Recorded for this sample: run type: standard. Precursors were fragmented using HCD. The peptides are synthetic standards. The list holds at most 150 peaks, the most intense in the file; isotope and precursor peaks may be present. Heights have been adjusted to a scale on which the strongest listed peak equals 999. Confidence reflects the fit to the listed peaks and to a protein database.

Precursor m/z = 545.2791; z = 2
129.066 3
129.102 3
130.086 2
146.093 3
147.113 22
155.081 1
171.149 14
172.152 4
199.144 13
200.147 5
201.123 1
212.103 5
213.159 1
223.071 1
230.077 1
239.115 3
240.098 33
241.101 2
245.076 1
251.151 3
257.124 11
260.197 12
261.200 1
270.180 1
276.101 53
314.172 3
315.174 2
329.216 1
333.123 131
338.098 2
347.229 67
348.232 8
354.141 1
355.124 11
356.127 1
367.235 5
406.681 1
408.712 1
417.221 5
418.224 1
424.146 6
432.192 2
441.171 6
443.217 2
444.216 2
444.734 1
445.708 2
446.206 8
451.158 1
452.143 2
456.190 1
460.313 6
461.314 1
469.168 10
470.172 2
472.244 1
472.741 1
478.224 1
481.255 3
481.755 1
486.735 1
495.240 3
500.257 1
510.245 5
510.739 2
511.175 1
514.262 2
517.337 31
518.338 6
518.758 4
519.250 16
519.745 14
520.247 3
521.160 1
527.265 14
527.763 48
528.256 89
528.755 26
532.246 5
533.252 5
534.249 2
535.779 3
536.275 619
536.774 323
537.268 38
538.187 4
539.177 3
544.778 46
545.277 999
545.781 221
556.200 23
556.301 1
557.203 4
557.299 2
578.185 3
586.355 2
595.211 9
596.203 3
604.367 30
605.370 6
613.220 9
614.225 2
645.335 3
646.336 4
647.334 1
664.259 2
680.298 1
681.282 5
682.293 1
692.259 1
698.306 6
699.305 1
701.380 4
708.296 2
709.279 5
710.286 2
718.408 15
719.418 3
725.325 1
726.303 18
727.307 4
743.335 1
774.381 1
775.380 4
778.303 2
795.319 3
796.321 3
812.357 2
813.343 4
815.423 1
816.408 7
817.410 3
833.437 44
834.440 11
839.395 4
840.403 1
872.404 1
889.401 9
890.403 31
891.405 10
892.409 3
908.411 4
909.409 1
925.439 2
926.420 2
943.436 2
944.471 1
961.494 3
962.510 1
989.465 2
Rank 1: QQDNSGISLK (prob. 0.99)
Modified residues: none
Elemental formula: C44H76N14O18
Calculated mass: 1088.5462 Da
Share of listed intensity explained: 78%
Cleavages seen: 9 of 9
Neutral mass: 1088.544 Da
Order taken from the database: none
Peak annotations:
147.113: y1
260.197: y2
347.229: y3
460.313: y4
517.337: y5
604.367: y6
718.408: y7
833.437: y8
417.221: y8++
961.494: y9
481.255: y9++
257.124: b2
743.335: b7
129.102: y1-H2O
130.086: y1-NH3
329.216: y3-H2O
586.355: y6-H2O
701.380: y7-NH3
815.423: y8-H2O
816.408: y8-NH3
408.712: y8-NH3++
944.471: y9-NH3
472.244: y9-H2O++
472.741: y9-NH3++
239.115: b2-H2O
240.098: b2-NH3
354.141: b3-H2O
355.124: b3-NH3
469.168: b4-NH3
556.200: b5-NH3
613.220: b6-NH3
725.325: b7-H2O
726.303: b7-NH3
812.357: b8-H2O
813.343: b8-NH3
925.439: b9-H2O
926.420: b9-NH3
536.275: p-H2O++
545.277: p++
201.123: internal-IS
230.077: internal-DN
241.101: b2-NH3 iso1
261.200: y2 iso1
348.232: y3 iso1
356.127: b3-NH3 iso1
461.314: y4 iso1
470.172: b4-NH3 iso1
481.755: y9++ iso1
518.338: y5 iso1
536.774: p-H2O++ iso1
545.781: p++ iso1
557.203: b5-NH3 iso1
605.370: y6 iso1
614.225: b6-NH3 iso1
719.418: y7 iso1
727.307: b7-NH3 iso1
817.410: y8-NH3 iso1
834.440: y8 iso1